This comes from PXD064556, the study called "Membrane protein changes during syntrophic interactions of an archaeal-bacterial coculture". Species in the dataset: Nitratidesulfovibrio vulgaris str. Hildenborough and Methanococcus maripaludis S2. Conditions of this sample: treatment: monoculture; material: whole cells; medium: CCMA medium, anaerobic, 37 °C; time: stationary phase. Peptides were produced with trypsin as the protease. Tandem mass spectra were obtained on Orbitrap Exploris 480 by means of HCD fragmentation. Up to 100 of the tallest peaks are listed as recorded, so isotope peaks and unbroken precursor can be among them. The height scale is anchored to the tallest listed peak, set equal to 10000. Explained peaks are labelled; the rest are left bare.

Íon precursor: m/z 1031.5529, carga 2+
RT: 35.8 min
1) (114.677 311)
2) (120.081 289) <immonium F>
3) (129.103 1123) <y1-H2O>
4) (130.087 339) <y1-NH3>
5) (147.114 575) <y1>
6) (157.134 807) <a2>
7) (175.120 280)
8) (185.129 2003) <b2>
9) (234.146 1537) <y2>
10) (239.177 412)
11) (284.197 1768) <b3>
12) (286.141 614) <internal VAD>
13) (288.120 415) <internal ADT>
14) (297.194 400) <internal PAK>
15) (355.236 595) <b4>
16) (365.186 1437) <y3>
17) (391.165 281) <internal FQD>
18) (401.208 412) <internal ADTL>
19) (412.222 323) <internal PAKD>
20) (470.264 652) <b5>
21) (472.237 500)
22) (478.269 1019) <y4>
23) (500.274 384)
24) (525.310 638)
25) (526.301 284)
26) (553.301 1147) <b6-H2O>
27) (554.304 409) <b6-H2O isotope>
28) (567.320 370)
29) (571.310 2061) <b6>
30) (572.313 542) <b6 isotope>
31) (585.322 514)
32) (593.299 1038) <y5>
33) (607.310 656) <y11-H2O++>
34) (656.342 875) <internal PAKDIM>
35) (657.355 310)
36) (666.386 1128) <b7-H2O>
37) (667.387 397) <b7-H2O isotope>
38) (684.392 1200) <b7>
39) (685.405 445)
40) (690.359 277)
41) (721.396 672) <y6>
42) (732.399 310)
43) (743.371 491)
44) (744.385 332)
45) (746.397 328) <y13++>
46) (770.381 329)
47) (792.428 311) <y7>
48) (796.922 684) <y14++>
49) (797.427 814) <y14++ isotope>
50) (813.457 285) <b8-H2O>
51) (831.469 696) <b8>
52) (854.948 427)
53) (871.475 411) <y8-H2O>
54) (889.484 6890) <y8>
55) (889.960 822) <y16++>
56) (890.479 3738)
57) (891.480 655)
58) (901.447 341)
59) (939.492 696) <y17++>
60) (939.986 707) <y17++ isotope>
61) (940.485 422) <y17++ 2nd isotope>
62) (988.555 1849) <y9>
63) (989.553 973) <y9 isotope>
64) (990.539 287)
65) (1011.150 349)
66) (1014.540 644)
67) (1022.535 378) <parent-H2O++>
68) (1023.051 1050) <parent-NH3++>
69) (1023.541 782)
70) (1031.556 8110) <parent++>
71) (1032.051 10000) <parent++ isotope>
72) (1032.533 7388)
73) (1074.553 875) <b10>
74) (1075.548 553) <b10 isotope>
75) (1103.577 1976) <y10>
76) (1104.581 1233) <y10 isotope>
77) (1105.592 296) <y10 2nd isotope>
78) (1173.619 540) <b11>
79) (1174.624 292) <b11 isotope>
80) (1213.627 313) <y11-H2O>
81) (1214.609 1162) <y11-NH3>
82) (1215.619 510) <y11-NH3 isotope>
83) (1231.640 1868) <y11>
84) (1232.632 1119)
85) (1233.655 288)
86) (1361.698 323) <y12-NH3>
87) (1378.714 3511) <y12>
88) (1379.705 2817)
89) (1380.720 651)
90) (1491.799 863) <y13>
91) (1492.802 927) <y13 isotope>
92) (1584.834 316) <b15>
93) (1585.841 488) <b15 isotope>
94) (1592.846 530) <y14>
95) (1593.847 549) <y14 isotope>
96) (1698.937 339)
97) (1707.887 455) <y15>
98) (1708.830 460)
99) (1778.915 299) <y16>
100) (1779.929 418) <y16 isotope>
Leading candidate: ALVADTLFQDVPAKDIMSK
Assignment confidence: firm, 99%
Modified residues: none | Formula: C92H152N22O29S | Calculated monoisotopic mass: 2061.0816 Da | Error: +4.7 ppm | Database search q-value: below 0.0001 | From protein: Zinc metalloprotease (MMP0453, Q6M020) | Position in protein: 198-216 | Taxon: Methanococcus maripaludis